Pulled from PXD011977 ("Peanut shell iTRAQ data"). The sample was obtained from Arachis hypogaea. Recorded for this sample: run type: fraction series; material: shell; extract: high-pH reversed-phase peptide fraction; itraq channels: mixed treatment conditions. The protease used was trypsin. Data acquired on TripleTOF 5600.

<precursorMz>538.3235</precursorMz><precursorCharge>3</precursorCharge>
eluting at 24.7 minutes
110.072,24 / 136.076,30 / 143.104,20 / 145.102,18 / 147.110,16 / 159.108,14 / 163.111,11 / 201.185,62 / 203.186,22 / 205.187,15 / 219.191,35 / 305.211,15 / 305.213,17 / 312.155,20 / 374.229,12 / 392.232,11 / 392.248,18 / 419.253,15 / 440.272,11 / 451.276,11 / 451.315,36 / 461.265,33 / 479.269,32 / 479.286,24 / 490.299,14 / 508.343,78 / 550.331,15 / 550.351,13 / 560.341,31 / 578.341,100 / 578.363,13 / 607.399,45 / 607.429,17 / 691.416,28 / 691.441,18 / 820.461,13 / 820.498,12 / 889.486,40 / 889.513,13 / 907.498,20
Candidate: (itraq8)-SSVLESVVGK(itraq8)
Probability correct: 99%
Theoretical neutral mass: 1611.9657 Da
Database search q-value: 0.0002
Precursor neutral mass: 1611.949 Da
Residues the ladder does not order: none
Identified fragments: 305.211 = tag ion, 392.248 = b1, 451.276 = a2, 451.315 = y1, 461.265 = b2-H2O, 479.269 = b2, 508.343 = y2, 550.351 = a3, 560.341 = b3-H2O, 578.341 = b3, 607.399 = y3, 691.441 = b4, 820.461 = b5, 889.486 = b6-H2O, 907.498 = b6